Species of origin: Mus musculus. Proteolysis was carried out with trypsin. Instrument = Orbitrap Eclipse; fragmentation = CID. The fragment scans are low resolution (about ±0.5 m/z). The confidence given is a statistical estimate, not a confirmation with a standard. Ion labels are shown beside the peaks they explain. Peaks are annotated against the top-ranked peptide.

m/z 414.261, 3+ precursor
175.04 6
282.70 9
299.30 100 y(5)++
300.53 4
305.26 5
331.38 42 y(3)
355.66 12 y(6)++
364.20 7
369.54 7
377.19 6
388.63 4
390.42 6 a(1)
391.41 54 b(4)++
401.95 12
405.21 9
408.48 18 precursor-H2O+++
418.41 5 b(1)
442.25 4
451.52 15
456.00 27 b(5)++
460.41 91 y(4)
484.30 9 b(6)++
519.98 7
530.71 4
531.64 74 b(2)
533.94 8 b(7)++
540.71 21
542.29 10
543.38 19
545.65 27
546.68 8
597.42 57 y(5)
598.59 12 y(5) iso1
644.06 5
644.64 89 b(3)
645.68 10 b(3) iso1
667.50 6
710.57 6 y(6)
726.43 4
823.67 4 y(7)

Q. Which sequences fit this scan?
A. [TMTpro]-LLIHEGVR (0.99)

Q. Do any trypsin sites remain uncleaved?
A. Missed sites: 0.

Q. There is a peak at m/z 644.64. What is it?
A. At m/z 644.64 the ion is b(3), which denotes the first 3 residues (LLI), charge 1+.

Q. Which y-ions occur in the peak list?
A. y3, y4, y5, y6 and y7.